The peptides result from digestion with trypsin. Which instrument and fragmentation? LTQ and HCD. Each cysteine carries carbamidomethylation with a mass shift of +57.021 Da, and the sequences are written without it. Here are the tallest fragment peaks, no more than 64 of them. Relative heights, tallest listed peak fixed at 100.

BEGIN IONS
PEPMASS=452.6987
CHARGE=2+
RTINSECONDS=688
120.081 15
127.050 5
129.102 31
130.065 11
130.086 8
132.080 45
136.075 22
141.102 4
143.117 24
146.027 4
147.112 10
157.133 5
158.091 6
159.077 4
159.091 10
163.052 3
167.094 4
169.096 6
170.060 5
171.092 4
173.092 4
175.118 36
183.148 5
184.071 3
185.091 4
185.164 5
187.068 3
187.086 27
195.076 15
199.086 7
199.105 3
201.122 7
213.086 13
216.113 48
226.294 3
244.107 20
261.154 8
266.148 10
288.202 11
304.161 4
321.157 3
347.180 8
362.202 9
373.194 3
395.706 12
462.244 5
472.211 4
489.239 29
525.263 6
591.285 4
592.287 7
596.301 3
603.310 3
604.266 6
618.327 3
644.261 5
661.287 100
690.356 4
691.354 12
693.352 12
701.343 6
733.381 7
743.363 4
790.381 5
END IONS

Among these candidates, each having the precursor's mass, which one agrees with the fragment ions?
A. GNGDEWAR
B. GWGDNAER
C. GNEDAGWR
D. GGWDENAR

It's B: GWGDNAER. Matched b and y ions by option: 1 for A, 6 for B, 1 for C and 3 for D.

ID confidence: 98%
Annotated peaks:
158.091 → y(1)-NH3
159.091 → immonium W
175.118 → y(1)
216.113 → a(2)
244.107 → b(2)
304.161 → y(2)
472.211 → y(4)-NH3
489.239 → y(4)
604.266 → y(5)
644.261 → y(6)-NH3
661.287 → y(6)